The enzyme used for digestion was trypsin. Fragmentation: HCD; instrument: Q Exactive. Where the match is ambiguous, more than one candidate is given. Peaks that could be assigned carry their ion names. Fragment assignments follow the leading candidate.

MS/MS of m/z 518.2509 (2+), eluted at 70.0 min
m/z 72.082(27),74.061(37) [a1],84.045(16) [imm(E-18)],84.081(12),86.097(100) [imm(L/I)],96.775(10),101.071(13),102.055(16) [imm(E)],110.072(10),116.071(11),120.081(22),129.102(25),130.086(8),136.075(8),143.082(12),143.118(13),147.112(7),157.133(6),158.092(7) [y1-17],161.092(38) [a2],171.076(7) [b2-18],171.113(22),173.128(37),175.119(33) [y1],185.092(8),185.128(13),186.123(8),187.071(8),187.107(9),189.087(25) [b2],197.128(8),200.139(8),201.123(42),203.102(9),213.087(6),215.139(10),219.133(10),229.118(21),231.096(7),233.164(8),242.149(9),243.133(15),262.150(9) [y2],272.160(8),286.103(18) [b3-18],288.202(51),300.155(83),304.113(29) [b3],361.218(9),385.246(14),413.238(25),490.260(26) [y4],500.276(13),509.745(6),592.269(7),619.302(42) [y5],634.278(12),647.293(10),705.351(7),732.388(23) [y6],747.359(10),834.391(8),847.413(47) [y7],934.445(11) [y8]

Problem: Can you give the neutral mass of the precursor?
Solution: It comes to 1034.487 Da, via (m/z − 1.00728) × 2.

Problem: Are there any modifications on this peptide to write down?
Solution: Negative.

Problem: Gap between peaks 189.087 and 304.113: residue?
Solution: Taking the difference yields 115.026, in agreement with aspartate (D), residue mass 115.027.

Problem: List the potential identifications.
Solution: TSDLEDISR
Estimated probability: 0.99

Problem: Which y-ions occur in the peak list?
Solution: y1, y2, y4, y5, y6, y7 and y8.